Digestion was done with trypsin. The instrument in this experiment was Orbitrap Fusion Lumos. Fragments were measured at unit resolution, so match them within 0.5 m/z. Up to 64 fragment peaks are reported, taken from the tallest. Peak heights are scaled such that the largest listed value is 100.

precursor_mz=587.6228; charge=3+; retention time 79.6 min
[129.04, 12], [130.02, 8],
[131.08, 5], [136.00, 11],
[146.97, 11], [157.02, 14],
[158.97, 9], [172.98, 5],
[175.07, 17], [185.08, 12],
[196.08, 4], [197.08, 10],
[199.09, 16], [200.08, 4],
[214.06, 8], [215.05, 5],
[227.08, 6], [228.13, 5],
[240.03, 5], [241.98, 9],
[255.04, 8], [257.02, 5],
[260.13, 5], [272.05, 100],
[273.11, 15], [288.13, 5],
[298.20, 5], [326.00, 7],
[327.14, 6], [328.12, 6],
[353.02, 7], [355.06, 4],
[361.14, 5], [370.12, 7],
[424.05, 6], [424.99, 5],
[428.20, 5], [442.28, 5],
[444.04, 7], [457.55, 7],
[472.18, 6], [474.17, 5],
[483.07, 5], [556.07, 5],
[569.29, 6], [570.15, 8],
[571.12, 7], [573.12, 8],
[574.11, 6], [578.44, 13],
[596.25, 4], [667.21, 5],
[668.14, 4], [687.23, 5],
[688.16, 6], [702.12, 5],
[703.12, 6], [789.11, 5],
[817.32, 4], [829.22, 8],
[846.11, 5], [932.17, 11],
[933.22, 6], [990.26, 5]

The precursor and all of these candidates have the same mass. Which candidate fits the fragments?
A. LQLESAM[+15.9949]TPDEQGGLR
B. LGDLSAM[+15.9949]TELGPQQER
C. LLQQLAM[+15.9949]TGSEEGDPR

C fits best. Count of matched b and y ions: 8 for A, 1 for B and 14 for C.

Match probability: 0.99
Identified fragments: 157.02 (y1-H2O); 175.07 (y1); 199.09 (a2); 227.08 (b2); 241.98 (b4++); 272.05 (y2); 355.06 (b3); 444.04 (y4); 474.17 (y9++); 483.07 (b4); 573.12 (y5); 578.44 (b5-H2O); 596.25 (b5); 667.21 (b6); 702.12 (y6); 789.11 (y7); 846.11 (y8)